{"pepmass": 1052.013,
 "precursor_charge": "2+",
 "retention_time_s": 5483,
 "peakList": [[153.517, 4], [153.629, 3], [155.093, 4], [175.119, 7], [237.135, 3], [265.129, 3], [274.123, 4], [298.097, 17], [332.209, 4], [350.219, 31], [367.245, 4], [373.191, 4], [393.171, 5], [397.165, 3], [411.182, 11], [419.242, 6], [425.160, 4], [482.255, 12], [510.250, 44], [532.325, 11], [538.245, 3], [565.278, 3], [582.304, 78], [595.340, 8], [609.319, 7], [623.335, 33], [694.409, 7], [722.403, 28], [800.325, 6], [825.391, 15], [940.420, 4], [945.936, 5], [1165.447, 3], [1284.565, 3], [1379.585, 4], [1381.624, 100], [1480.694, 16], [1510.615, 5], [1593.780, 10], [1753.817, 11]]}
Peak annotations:
y1 175.119
internal VH 237.135
internal C[+57.0215]L 274.123
internal HC[+57.0215] 298.097
b3-H2O 332.209
b3 350.219
internal C[+57.0215]LV 373.191
internal VHC[+57.0215] 397.165
internal HC[+57.0215]L 411.182
a4 482.255
b4 510.250
y4-NH3 565.278
y4 582.304
a5 595.340
b5 623.335
a6 694.409
b6 722.403
y6 825.391
y7 940.420
y15 2+ 945.936
y10 1284.565
y11 1381.624
y12 1480.694
y13 1593.780
y14 1753.817
Call: IVHC[+57.0215]LVPC[+57.0215]AIDQDPYFR (prob. 0.99)
PTMs: carbamidomethylation on C4 and carbamidomethylation on C8 | Backbone bonds with an ion: 10 of 16 | Species: Bombyx mori | Measured neutral mass: 2102.011 Da | Order taken from the database: I1-V2, C8-I10, Q12-D13, P14-F16

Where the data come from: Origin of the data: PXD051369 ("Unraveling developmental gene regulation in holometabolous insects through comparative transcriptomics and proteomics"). organism=Bombyx mori. Experimental condition: material: whole animal; time: egg, freshly laid (white); stage: egg. The sample was digested using trypsin. For these measurements the instrument was Orbitrap Exploris 480 and fragmentation was done by HCD.